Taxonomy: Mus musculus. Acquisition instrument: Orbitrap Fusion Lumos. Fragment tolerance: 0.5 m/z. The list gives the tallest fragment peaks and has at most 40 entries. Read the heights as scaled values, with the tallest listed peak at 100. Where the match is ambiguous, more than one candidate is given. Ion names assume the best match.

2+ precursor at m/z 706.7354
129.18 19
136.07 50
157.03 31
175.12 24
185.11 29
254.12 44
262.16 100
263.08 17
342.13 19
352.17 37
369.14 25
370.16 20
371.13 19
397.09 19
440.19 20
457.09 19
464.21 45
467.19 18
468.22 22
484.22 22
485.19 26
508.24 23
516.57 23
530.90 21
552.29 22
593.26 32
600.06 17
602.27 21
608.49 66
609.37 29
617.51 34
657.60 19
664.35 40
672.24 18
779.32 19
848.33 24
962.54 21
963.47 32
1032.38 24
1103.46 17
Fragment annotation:
- 157.03: a2 or y1-H2O
- 175.12: y1
- 185.11: b2
- 254.12: b3-H3PO4
- 262.16: y2
- 352.17: b3
- 369.14: b4-H3PO4
- 464.21: y4
- 467.19: b4
- 593.26: y5
- 664.35: y6
- 779.32: y7
- 848.33: y8-H3PO4
- 963.47: y9-H3PO4
Best match: LAS[Phospho]DS[Phospho]DAESDSR, probability 0.99
Modified residues: phosphorylation on S3 and phosphorylation on S5; Molecular formula: C47H79N15O31P2; Intensity explained: 44%; Protein: MAP kinase-activating death domain protein (Madd, Q80U28); Location: 815-826; Measured neutral mass: 1411.456 Da; Order not fixed by the main ion series: L1-A2, S9-D10